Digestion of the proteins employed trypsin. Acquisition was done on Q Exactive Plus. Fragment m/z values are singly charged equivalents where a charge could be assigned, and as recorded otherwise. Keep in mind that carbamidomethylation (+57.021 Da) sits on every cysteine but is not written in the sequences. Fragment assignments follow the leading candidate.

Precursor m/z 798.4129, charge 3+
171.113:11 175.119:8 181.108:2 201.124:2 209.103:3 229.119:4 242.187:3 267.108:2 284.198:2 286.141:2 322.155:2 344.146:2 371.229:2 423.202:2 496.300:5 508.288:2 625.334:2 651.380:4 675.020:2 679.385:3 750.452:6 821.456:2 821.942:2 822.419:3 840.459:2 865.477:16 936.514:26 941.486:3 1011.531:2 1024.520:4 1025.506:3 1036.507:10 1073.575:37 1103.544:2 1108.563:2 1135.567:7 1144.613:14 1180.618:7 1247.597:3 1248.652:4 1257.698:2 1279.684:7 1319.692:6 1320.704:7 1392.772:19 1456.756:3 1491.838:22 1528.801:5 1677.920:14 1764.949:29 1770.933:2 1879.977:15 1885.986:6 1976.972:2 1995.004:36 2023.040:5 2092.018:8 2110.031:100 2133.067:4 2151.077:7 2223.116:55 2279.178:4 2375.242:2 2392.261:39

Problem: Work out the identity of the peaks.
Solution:
175.12 y1
496.30 y4
1024.52 y9
1180.62 y10
1279.68 y11
1392.77 y12
1491.84 y13
1677.92 y14
1764.95 y15
1879.98 y16
1995.00 y17
2110.03 y18
2223.12 y19
171.11 b2
284.20 b3
822.42 y7-H2O
2092.02 y18-H2O
1103.54 y19-NH3++
181.11 internal HA-CO
201.12 internal ID-CO
209.10 internal HA
229.12 internal ID
267.11 internal EH
344.15 internal IDD

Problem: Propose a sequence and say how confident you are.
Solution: GIIDDDSWVLVRPSNTEHAIR, very high, 99%

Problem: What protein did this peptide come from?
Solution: Alpha-D-phosphohexomutase (NVIE_015310, A0A060HRE7), residues 390 to 410.

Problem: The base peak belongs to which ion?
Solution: The signal at m/z 2110.031 is annotated y18: the last 18 residues (DDDSWVLVRPSNTEHAIR), charge 1+.

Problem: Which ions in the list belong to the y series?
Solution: y1, y4, y9, y10, y11, y12, y13, y14, y15, y16, y17, y18 and y19.